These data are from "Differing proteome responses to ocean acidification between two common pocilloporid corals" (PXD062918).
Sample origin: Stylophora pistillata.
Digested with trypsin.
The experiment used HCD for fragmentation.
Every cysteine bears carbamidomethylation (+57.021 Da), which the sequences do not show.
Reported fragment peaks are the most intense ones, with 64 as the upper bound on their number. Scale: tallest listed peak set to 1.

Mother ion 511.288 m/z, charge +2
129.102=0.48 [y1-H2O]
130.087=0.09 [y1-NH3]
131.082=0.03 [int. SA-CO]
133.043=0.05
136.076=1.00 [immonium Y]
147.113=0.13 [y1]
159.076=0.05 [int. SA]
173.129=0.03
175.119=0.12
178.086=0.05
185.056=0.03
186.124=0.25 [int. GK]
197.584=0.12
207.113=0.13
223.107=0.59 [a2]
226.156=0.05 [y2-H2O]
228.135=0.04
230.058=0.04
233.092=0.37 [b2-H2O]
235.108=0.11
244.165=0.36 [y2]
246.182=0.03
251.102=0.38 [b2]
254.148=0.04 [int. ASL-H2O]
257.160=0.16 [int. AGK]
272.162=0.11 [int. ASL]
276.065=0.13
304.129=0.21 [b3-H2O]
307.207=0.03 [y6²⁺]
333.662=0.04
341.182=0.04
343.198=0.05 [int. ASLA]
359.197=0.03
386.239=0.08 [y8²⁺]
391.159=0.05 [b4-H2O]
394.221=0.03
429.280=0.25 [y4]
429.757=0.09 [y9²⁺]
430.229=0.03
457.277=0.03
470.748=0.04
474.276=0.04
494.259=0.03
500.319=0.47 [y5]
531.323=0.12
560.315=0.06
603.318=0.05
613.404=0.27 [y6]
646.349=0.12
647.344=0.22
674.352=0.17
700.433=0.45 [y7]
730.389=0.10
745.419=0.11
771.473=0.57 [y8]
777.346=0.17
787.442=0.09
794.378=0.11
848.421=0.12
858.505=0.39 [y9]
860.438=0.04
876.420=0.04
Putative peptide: YSASLAGKPK
Reliability: 99%
PTMs: none | Elemental formula: C46H76N12O14 | Monoisotopic mass: 1020.5604 Da | Matched intensity: 72% | Bonds covered: 8 of 9 | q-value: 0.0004 | Neutral mass: 1020.561 Da